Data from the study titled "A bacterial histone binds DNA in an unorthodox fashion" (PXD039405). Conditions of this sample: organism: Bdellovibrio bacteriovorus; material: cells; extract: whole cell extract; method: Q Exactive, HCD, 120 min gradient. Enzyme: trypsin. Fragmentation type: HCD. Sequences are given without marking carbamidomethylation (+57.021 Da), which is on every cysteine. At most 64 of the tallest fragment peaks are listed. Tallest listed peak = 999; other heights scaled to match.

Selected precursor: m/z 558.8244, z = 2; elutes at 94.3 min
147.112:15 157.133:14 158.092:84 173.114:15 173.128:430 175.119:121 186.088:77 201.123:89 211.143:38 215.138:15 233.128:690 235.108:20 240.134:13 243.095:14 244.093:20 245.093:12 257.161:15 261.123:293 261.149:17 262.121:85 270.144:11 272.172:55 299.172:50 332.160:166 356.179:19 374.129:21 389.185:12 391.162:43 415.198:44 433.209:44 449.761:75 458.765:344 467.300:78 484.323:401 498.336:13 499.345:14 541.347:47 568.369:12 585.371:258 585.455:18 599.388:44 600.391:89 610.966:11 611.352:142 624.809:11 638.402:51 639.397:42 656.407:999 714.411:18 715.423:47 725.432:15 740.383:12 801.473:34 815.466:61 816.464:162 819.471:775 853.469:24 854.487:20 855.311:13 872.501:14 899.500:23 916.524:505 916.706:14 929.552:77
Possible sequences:
#1 SLPYATPLVR (0.99)
Modified residues: none
Formula: C52H85N13O14
Theoretical neutral mass: 1115.6339 Da
Precursor mass error: +0.3 ppm
Share of listed intensity explained: 79%
Bonds covered: 6 of 9
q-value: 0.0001
Taxon: Bdellovibrio bacteriovorus
Precursor neutral mass: 1115.634 Da
Stretches of unproven order: S1-L2, P7-V9
Fragment annotation:
147.112 15 unknown
157.133 14 unknown
158.092 84 y1-NH3+
173.114 15 unknown
173.128 430 a2+
175.119 121 y1+
186.088 77 unknown
201.123 89 b2+
211.143 38 int LP
215.138 15 unknown
233.128 690 int PY-CO
235.108 20 int YA
240.134 13 unknown
243.095 14 unknown
244.093 20 unknown
245.093 12 unknown
257.161 15 y2-NH3+
261.123 293 int PY
261.149 17 unknown
262.121 85 unknown
270.144 11 int ATP
272.172 55 unknown
299.172 50 unknown
332.160 166 int PYA
356.179 19 unknown
374.129 21 unknown
389.185 12 unknown
391.162 43 unknown
415.198 44 unknown
433.209 44 int PYAT
449.761 75 y8-H2O++
458.765 344 y8++
467.300 78 y4-NH3+
484.323 401 y4+
498.336 13 unknown
499.345 14 unknown
541.347 47 unknown
568.369 12 unknown
585.371 258 y5+
585.455 18 unknown
599.388 44 unknown
600.391 89 unknown
610.966 11 unknown
611.352 142 unknown
624.809 11 unknown
638.402 51 y6-H2O+
639.397 42 unknown
656.407 999 y6+
714.411 18 unknown
715.423 47 unknown
725.432 15 unknown
740.383 12 unknown
801.473 34 unknown
815.466 61 unknown
816.464 162 unknown
819.471 775 y7+
853.469 24 unknown
854.487 20 unknown
855.311 13 unknown
872.501 14 unknown
899.500 23 y8-NH3+
916.524 505 y8+
916.706 14 unknown
929.552 77 unknown